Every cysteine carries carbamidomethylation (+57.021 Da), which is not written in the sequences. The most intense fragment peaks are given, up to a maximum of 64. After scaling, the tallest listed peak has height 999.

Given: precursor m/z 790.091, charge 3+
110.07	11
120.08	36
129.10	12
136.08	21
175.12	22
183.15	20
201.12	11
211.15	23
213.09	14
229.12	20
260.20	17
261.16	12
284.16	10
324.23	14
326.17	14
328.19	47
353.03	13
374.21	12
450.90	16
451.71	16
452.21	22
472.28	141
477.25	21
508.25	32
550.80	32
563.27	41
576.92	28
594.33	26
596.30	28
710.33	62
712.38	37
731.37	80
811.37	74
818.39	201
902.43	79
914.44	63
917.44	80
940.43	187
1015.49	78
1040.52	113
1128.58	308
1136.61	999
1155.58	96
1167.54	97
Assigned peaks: 260.20 y2 +LK; 472.28 y4 +PD; 731.37 y7 +GSD; 818.39 y8 +S; 917.44 y9 +V; 902.43 b7; 451.71 b7^2; 1015.49 b8 +L; 508.25 b8^2; 1128.58 b9 +L; 129.10 y1-H2O; 324.23 internal LLP; 326.17 internal PDL; 110.07 immonium H; 120.08 immonium F
Interpretation: FQW(diox)LASHLLPLLVSGSDPDLK
Match probability: 35%
Close rivals: none close

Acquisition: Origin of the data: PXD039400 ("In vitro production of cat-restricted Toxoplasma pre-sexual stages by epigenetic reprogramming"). Species listed for the study: Homo sapiens and Toxoplasma gondii RH. Digest: trypsin. MS used: Q Exactive HF.